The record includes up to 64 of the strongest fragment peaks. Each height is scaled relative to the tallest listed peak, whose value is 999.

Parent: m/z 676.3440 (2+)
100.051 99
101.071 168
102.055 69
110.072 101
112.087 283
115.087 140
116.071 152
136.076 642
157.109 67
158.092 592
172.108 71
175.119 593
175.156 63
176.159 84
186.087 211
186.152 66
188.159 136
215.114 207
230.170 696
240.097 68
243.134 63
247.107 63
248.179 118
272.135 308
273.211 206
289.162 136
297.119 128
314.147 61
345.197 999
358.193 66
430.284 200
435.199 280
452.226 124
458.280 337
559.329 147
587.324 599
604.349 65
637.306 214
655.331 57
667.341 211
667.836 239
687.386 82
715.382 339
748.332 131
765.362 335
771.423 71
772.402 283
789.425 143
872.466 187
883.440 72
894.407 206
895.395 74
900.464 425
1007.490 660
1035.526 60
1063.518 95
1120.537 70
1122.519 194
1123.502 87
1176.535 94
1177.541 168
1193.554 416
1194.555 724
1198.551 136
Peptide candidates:
* (tmt)-DLEQGQYGGR - 99%
Theoretical neutral mass: 1350.6731 Da
Error: +0.3 ppm
Share of listed intensity explained: 73%
Bonds covered: 9 of 9
Residues the ladder does not order: none
Identified fragments: imm(Q) (101.071), imm(E) (102.055), imm(R-NH3) (112.087), imm(Y) (136.076), y1-H2O (157.109), y1-NH3 (158.092), y1 (175.119), internal QG (186.087), y2-NH3 (215.114), intact tag (230.170), internal LE (243.134), y3-NH3 (272.135), y3 (289.162), internal QGQ (314.147), b1 (345.197), a2 (430.284), y4-NH3 (435.199), y4 (452.226), b2 (458.280), a3 (559.329), b3 (587.324), y6 (637.306), prec-H2O(2+) (667.341), prec-NH3(2+) (667.836), a4 (687.386), b4 (715.382), y7-NH3 (748.332), y7 (765.362), b5 (772.402), a6 (872.466), b6-NH3 (883.440), y8 (894.407), b6 (900.464), y9 (1007.490), a7 (1035.526), b7 (1063.518), b8 (1120.537)

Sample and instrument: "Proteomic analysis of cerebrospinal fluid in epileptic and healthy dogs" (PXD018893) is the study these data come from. Derived from Canis lupus familiaris. CSF proteins (35 µg) reduced, alkylated, acetone-precipitated, trypsin-digested, TMT sixplex labelled with pooled internal standard; nanoLC on 50 cm PepMap C18, 120 min gradient, Q Exactive Plus positive mode DDA Top8 with HCD. Sample conditions: material: cerebrospinal fluid. Cleaved with trypsin. MS used: Q Exactive Plus.